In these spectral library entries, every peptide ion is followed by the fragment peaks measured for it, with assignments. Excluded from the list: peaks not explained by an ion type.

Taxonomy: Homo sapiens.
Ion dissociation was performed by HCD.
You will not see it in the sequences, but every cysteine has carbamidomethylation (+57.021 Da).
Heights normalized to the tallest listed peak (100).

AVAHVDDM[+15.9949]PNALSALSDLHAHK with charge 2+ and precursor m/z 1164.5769
peak 110.0713 55 = imm H
peak 171.1131 7 = b2+
peak 181.1087 16 = internal AH-CO
peak 209.1035 37 = internal AH
peak 209.1398 10 = internal HV-CO
peak 237.1348 11 = internal HV
peak 266.1614 25 = y2-H2O+
peak 284.1720 39 = y2+
peak 308.1718 15 = internal VAH
peak 351.2141 53 = a4+
peak 352.1618 8 = internal HVD
peak 355.2093 21 = y3+
peak 379.2091 100 = b4+
peak 423.1985 10 = internal AHVD
peak 450.2824 36 = a5+
peak 467.1884 13 = internal HVDD
peak 478.2774 53 = b5+
peak 492.2680 25 = y4+
peak 593.3046 20 = b6+
peak 605.3522 36 = y5+
peak 708.3309 48 = b7+
peak 720.3802 8 = y6+
peak 791.3680 15 = b8-CH4SO+
peak 807.4104 16 = y7+
ID confidence: very high, 99%